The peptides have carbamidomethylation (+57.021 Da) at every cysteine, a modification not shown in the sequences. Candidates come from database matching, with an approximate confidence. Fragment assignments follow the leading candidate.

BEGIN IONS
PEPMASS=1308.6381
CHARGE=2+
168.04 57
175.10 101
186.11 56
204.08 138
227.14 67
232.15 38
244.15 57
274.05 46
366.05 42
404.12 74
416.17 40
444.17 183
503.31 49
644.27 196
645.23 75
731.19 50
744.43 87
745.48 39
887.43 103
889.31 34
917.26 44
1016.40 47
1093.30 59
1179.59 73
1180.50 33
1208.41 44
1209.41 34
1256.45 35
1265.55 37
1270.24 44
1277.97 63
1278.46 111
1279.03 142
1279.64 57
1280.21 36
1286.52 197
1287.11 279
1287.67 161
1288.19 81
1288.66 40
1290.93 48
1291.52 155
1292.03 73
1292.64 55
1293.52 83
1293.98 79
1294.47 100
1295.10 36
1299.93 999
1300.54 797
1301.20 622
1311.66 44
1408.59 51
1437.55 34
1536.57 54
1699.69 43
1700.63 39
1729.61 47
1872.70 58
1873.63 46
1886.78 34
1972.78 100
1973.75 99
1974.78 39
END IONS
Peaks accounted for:
175.10 y1 +R
232.15 y2 +G
404.12 y4 +TA
887.43 y8
1016.40 y9 +E
1179.59 y10 +Y
1408.59 y12 +TK
1699.69 y14 +YQ
1972.78 y16 +SW
244.15 b2 +SR
444.17 b4 +AE
644.27 b6 +AE
731.19 b7 +S
917.26 b8 +W
1208.41 b10 +YQ
1437.55 b12 +TK
1729.61 b14 +YE
227.14 b2-NH3
1291.52 b11-H2O
416.17 a4
889.31 a8
1299.93 prec-H2O²⁺
1300.54 prec-NH3²⁺
1209.41 b10 iso1
1700.63 y14 iso1
1973.75 y16 iso1
Potential peptides: {"SRAEAESWYQTKYEELQITAGR": "very high"}
Molecular formula: C114H174N32O39 | Precursor error: +0.0 ppm | Intensity explained: 52% | Bond coverage: 12 of 21 | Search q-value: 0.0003 | From protein: Keratin, type II cytoskeletal 6B (KRT6B, P04259) | Species: Homo sapiens | Observed mass: 2615.262 Da

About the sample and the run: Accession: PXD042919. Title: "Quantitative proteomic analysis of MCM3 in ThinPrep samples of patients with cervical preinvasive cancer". Sample: Homo sapiens. Pilot clinical proteomics study testing whether proteins measured in residual ThinPrep cervical cytology samples (notably MCM3 and EVPL) can discriminate women with no lesion (NILM), ASC-US and low-grade lesion or worse (≥LSIL). These runs are the label-free DDA shotgun analyses of individual patient ThinPrep samples, measured in monthly batches on two Orbitrap instruments; targeted PRM was used for quantification. Peptides were produced with trypsin as the protease. MS2 resolution: low (0.5 m/z tolerance).